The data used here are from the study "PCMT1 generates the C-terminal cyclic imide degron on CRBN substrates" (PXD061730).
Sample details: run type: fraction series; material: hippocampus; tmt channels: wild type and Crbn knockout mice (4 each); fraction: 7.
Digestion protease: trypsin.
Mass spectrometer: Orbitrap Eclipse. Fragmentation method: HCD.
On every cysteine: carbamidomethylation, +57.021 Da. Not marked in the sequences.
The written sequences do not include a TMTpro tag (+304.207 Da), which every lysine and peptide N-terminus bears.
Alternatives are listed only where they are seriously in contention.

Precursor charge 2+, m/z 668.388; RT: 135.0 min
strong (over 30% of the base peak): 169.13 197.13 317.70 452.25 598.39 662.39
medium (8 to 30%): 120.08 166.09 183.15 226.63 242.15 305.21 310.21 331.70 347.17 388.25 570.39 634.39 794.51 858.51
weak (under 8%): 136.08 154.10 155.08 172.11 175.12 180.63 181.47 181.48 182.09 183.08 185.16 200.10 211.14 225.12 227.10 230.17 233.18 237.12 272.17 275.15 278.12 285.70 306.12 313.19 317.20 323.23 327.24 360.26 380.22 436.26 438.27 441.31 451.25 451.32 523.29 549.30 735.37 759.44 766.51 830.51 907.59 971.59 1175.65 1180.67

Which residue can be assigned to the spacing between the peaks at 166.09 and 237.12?
Delta = 71.03; match: alanine (A) (residue mass 71.04).

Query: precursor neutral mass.
1334.761 Da, which is the difference m/z − 1.00728 multiplied by 2.

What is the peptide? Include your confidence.
#1 M(ox)PIPVIQAF: 99%

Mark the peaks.
452.25: b1, 662.39: b3, 598.39: b3-CH4SO, 634.39: a3, 858.51: b5, 166.09: y1, 794.51: b5-CH4SO, 305.21: tag ion, 120.08: imm(F), 347.17: y3-H2O, 310.21: internal IPV, 830.51: a5, 549.30: b2, 438.27: internal PVIQ, 971.59: b6, 907.59: b6-CH4SO, 237.12: y2, 313.19: internal IQA, 759.44: b4

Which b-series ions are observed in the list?
b1, b2, b3, b4, b5 and b6.